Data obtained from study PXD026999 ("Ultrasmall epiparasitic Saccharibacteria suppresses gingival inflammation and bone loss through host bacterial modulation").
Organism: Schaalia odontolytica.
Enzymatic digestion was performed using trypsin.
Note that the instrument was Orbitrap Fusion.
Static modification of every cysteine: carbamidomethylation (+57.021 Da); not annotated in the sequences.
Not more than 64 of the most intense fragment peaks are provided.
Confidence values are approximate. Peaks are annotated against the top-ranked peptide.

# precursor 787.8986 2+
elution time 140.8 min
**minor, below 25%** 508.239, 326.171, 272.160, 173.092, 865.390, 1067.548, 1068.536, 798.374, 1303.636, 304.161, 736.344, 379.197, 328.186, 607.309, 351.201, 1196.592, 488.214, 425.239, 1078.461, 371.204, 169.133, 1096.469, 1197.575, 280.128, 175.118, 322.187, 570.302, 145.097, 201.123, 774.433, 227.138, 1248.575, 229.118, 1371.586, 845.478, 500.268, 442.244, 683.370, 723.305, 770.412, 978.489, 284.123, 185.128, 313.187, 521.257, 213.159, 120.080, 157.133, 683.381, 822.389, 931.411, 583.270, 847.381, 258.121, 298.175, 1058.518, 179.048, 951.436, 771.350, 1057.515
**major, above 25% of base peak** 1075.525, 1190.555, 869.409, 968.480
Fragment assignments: 521.26: y(5), 736.34: y(7), 865.39: y(8), 1075.53: y(10), 1190.56: y(11), 1303.64: y(12), 173.09: b(2), 272.16: b(3), 500.27: b(5), 847.38: y(8)-H2O, 1057.52: y(10)-H2O, 145.10: a(2), 201.12: internal LD-CO, 213.16: internal VL, 229.12: internal LD, 326.17: internal LDP, 328.19: internal VLD, 425.24: internal VLDP, 1058.52: y(10)-H2O isotope
Top candidate: TAVLDPIESQTDASK, 0.99
PTMs: none | Elemental formula: C66H111N17O27 | Calculated monoisotopic mass: 1573.7835 Da | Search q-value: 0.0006 | Observed mass: 1573.783 Da | Specificity: one end was not made by the enzyme